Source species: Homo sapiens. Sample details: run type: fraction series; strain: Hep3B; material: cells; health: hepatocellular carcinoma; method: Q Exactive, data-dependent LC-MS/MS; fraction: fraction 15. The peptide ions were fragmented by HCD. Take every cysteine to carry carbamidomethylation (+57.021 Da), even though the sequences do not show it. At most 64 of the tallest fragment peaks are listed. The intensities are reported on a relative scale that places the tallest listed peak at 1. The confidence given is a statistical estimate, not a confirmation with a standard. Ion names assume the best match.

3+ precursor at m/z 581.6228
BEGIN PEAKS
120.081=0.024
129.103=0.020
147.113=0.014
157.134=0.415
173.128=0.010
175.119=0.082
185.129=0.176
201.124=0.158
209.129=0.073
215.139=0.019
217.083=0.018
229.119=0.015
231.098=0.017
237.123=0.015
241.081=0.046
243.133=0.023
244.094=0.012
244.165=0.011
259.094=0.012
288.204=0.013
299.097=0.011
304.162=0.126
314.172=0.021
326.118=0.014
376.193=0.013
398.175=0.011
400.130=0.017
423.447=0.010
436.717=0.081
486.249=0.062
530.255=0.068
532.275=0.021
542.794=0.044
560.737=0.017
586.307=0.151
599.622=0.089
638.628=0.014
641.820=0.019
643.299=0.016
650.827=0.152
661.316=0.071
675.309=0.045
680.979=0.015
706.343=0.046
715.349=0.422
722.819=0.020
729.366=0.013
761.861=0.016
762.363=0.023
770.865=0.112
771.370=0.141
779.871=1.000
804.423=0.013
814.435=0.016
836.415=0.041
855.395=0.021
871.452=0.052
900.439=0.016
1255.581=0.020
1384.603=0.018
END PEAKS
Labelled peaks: {"157.134": "a2+", "173.128": "internal SL-CO", "175.119": "y1+", "185.129": "b2+", "201.124": "internal SL", "215.139": "internal LE-CO", "217.083": "internal ES", "231.098": "internal EE-CO", "241.081": "internal EE-H2O", "243.133": "internal LE", "259.094": "internal EE", "304.162": "y2+", "314.172": "b3+", "436.717": "y7++", "486.249": "y8++", "530.255": "y4+", "586.307": "y10++", "641.820": "y11-H2O++", "650.827": "y11++", "706.343": "y12-H2O++", "715.349": "y12++", "770.865": "y13-H2O++", "771.370": "y13-H2O++ isotope", "779.871": "y13++", "836.415": "y14++", "855.395": "y7-NH3+"}
Peptide: ALEEESLVGREPEER [0.99]
Modifications: none; Chemical formula: C72H119N21O29; Calculated mass: 1741.8483 Da; Error: -1.0 ppm; Backbone bonds with an ion: 10 of 14; Source protein: Ladinin-1 (LAD1, O00515); Location: 155-169; Protein's organism: Homo sapiens; Precursor neutral mass: 1741.847 Da; Stretches of unproven order: S6-L7, G9-E11, P12-E13